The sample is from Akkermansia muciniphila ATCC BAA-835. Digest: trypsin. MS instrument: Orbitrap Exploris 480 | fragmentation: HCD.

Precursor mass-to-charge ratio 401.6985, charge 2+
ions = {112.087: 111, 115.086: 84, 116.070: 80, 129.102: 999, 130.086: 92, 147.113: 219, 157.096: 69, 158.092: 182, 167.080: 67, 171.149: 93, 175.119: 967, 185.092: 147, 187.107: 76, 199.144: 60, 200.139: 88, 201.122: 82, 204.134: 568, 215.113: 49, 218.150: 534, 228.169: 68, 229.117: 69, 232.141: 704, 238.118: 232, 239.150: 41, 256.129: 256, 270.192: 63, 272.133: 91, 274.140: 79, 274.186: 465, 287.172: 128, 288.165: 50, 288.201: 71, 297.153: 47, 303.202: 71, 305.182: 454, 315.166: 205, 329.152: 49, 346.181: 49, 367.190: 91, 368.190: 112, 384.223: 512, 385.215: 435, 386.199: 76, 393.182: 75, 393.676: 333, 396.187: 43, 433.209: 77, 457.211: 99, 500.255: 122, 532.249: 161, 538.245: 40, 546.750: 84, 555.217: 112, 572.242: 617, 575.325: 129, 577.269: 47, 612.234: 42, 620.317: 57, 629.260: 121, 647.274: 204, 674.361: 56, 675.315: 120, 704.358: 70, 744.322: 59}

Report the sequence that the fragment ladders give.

Given a precursor m/z of 401.6985 and a charge of 2+, the neutral mass equals 801.382 Da.

y series (read from the C-terminus; start 19.018, water plus a proton):
y1 175.119: +156.101 = R
y2 232.141: +57.022 = G
y3 346.181: +114.040 = N
Delta mass, final y ion to intact peptide (MH+): 456.21 = residues not identified by this step

b series (read from the N-terminus; start 1.007, a proton):
b2 272.133: +271.126 = possibly D + R
b3 329.152: +57.019 = G
b4 457.211: +128.059 = Q
Going from the last b ion to the whole peptide (MH+ minus water): 327.17 = residues not identified by this step

Partial sequence: <gap 271.126>GQNGR.

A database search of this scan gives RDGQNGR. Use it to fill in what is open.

The gap of 271.126 is RD, calculated 271.128.
Calculated mass 801.384 Da; observed 801.382 Da.

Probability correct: 0.95
Peak identities: {"y1+": 175.119, "y2+": 232.141, "y3+": 346.181, "b2+": 272.133, "b3+": 329.152, "b4+": 457.211, "y1-NH3+": 158.092, "y2-NH3+": 215.113, "y6-NH3+": 629.260, "precursor-NH3++": 393.182, "Imm-R-NH3": 112.087}